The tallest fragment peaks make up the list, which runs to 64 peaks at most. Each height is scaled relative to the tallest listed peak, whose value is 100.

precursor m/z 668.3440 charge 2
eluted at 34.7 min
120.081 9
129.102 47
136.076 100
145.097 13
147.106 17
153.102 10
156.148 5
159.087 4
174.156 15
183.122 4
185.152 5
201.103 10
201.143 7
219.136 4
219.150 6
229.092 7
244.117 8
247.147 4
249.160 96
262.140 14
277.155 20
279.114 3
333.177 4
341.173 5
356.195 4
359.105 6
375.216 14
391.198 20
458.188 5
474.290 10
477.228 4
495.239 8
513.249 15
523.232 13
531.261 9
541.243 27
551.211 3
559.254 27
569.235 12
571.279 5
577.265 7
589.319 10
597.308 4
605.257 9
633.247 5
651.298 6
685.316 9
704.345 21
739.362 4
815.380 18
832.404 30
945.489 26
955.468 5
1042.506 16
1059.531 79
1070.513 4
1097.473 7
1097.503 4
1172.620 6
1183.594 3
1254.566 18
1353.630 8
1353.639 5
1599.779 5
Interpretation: YINLQDDVIDK, probability 0.99
Modifications: none
Theoretical neutral mass: 1334.6718 Da
Backbone bonds with an ion: 8 of 10
Neutral mass: 1334.673 Da
Stretches of unproven order: V8-I9, D10-K11
Matched peaks:
129.102	y1-H2O
136.076	imm Y
249.160	a2
262.140	y2
277.155	b2
356.195	internal NLQ
391.198	b3
458.188	internal QDDV
474.290	y4
589.319	y5
704.345	y6
815.380	y7-NH3
832.404	y7
945.489	y8
1042.506	y9-NH3
1059.531	y9
1172.620	y10

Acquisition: The digest was prepared with trypsin.